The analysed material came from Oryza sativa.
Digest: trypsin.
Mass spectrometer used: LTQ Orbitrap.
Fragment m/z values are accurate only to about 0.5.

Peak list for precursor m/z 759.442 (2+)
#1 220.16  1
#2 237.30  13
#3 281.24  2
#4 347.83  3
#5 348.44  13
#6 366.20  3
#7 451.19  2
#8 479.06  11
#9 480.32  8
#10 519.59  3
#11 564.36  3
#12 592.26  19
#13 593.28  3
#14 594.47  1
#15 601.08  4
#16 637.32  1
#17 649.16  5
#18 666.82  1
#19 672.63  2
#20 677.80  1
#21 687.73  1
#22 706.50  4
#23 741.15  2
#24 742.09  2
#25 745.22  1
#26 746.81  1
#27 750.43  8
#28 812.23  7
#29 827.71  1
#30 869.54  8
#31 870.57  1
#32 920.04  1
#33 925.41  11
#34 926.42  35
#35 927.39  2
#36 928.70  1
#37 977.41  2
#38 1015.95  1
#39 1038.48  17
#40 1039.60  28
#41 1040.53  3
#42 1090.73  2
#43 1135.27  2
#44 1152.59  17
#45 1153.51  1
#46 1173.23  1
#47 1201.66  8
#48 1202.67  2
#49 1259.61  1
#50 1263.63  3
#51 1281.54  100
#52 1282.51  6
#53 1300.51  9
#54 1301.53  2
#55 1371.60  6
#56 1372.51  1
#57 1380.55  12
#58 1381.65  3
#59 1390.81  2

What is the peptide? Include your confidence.
HVEILGYLLYVAK
Estimated probability: 99%
Lower-ranked matches: n/a

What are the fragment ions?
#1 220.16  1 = n/a
#2 237.30  13 = b2
#3 281.24  2 = n/a
#4 347.83  3 = n/a
#5 348.44  13 = n/a
#6 366.20  3 = b3
#7 451.19  2 = n/a
#8 479.06  11 = b4
#9 480.32  8 = y4
#10 519.59  3 = n/a
#11 564.36  3 = a5
#12 592.26  19 = b5
#13 593.28  3 = n/a
#14 594.47  1 = n/a
#15 601.08  4 = n/a
#16 637.32  1 = n/a
#17 649.16  5 = b6
#18 666.82  1 = n/a
#19 672.63  2 = n/a
#20 677.80  1 = n/a
#21 687.73  1 = n/a
#22 706.50  4 = y6
#23 741.15  2 = n/a
#24 742.09  2 = n/a
#25 745.22  1 = n/a
#26 746.81  1 = n/a
#27 750.43  8 = prec-18^2
#28 812.23  7 = b7
#29 827.71  1 = n/a
#30 869.54  8 = y7
#31 870.57  1 = y7+i
#32 920.04  1 = n/a
#33 925.41  11 = b8
#34 926.42  35 = y8
#35 927.39  2 = y8+i
#36 928.70  1 = n/a
#37 977.41  2 = n/a
#38 1015.95  1 = n/a
#39 1038.48  17 = b9
#40 1039.60  28 = y9
#41 1040.53  3 = y9+i
#42 1090.73  2 = n/a
#43 1135.27  2 = n/a
#44 1152.59  17 = y10
#45 1153.51  1 = y10+i
#46 1173.23  1 = n/a
#47 1201.66  8 = b10
#48 1202.67  2 = b10+i
#49 1259.61  1 = n/a
#50 1263.63  3 = y11-18
#51 1281.54  100 = y11
#52 1282.51  6 = n/a
#53 1300.51  9 = b11
#54 1301.53  2 = b11+i
#55 1371.60  6 = b12
#56 1372.51  1 = b12+i
#57 1380.55  12 = y12
#58 1381.65  3 = y12+i
#59 1390.81  2 = n/a

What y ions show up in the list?
y4, y6, y7, y8, y9, y10, y11 and y12.

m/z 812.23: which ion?
It is b7 at m/z 812.23: the first 7 residues (HVEILGY), charge 1+.

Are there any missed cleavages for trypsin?
Missed cleavages: none.